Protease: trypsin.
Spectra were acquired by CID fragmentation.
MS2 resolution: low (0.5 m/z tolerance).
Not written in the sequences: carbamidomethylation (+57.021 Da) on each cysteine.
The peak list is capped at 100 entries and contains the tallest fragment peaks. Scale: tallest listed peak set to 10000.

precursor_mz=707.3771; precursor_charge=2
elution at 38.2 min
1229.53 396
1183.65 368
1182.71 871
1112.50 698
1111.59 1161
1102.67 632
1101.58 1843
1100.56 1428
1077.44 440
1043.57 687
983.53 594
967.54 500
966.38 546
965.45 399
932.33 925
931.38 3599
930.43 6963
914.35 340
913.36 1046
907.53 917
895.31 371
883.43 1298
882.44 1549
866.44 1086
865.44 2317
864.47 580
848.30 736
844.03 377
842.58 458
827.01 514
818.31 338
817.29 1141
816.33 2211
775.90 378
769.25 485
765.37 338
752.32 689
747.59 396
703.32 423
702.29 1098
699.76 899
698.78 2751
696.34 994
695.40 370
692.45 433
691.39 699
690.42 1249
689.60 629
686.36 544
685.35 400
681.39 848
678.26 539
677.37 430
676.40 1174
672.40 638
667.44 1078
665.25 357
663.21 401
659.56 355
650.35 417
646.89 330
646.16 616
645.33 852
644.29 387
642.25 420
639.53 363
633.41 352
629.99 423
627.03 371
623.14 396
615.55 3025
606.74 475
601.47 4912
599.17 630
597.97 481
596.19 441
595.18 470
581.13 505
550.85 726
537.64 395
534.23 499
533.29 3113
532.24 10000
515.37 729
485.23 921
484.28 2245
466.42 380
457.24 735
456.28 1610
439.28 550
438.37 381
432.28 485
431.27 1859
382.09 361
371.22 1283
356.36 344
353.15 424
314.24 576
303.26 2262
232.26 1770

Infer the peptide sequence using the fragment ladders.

The precursor at m/z 707.3771, charge 2+, has a neutral mass of 1412.740 Da.

Stepping through the y ions from the C-terminus, beginning from water plus a proton (19.018):
y2 232.26: +213.24 = a gap, perhaps G + R, or N + V
y3 303.26: +71.00 = A
y4 431.27: +128.01 = K/Q
y5 532.24: +100.97 = T
y6 645.33: +113.09 = L/I
y7 702.29: +56.96 = G
y8 816.33: +114.04 = N
y9 930.43: +114.10 = N
y10 1043.57: +113.14 = L/I
y11 1100.56: +56.99 = G
y12 1229.53: +128.97 = E
MH+ - last y ion: 184.22 = a gap, perhaps A + L/I, or P + S

b ladder as read from the N-terminus, with a proton (1.007) as the base:
b? 314.24: +313.23 = a gap of unknown composition
b? 371.22: +56.98 = G
b? 484.28: +113.06 = L/I
b? 882.44: +398.16 = a gap of unknown composition
b? 983.53: +101.09 = T
b? 1111.59: +128.06 = K/Q
b? 1182.71: +71.12 = A
(MH+ - H2O) less the final b ion: 213.03 = a gap, perhaps G + R, or N + V

Partial sequence: <gap 184.22>EGLNNGLT(K/Q)A<gap 213.24>. L stands for leucine or isoleucine, which have the same mass.

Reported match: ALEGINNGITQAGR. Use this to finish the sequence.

184.22 Da is AL, whose residues add up to 184.121.
213.24 Da is GR, whose residues add up to 213.123.
Its calculated mass is 1412.737 Da, and the precursor gives 1412.740.

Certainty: very strong, 99%
What each peak is: 232.26 (y2) | 303.26 (y3) | 314.24 (b3) | 353.15 (b4-H2O) | 371.22 (b4) | 431.27 (y4) | 432.28 (y4+i) | 456.28 (a5) | 484.28 (b5) | 485.23 (b5+i) | 532.24 (y5) | 533.29 (y5+i) | 615.55 (y12²⁺) | 645.33 (y6) | 685.35 (y7-NH3) | 695.40 (b7-NH3) | 702.29 (y7) | 703.32 (y7+i) | 752.32 (b8-NH3) | 816.33 (y8) | 817.29 (y8+i) | 864.47 (b9-H2O) | 865.44 (b9-NH3) | 866.44 (b9-NH3+i) | 882.44 (b9) | 913.36 (y9-NH3) | 914.35 (y9-NH3+i) | 930.43 (y9) | 931.38 (y9+i) | 965.45 (b10-H2O) | 983.53 (b10) | 1043.57 (y10) | 1100.56 (y11) | 1111.59 (b11) | 1112.50 (b11+i) | 1182.71 (b12) | 1183.65 (b12+i) | 1229.53 (y12)